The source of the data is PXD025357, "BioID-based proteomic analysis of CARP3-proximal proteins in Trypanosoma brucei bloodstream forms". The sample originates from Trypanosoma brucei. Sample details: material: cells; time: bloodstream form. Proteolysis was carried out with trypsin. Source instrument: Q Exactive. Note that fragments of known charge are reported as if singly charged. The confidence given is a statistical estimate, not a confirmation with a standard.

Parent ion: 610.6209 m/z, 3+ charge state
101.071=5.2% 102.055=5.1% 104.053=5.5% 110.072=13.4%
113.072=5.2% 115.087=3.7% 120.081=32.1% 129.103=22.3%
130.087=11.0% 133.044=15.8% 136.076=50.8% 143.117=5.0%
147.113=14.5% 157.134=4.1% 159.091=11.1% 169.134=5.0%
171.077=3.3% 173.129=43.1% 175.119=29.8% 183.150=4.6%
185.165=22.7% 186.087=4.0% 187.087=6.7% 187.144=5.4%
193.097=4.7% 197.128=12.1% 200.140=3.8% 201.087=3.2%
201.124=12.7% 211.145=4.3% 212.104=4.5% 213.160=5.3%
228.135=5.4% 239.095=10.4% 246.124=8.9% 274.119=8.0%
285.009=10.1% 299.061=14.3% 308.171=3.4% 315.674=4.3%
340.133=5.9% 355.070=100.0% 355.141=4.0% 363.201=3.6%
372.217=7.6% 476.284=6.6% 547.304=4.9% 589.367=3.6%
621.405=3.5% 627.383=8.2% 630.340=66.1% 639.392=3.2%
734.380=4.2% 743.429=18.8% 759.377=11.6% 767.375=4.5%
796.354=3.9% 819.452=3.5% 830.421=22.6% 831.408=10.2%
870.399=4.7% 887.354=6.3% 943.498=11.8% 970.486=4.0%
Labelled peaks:
| m/z | ion |
|---|---|
| 101.071 | imm Q |
| 102.055 | imm E |
| 104.053 | imm M |
| 133.044 | imm C(cam) |
| 159.091 | imm W |
| 175.119 | y1 |
| 246.124 | a2 |
| 274.119 | b2 |
| 315.674 | y5²⁺ |
| 355.141 | int. C[+57.0215]PP |
| 630.340 | y5 |
| 759.377 | y6 |
| 830.421 | y7 |
| 887.354 | b7 |
| 943.498 | y8 |
Plausible peptides:
* SWC[+57.0215]PPC[+57.0215]VLAEPMVQR (confidence 90%)
Modified residues: carbamidomethylation on C3 and carbamidomethylation on C6
Formula: C79H124N22O22S3
Calculated monoisotopic mass: 1828.8423 Da
Error: -0.8 ppm
Intensity explained: 28%
Bond coverage: 6 of 14
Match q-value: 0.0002
Protein's organism: Trypanosoma brucei
Residues the ladder does not order: S1-W2, C3-V7, P11-Q14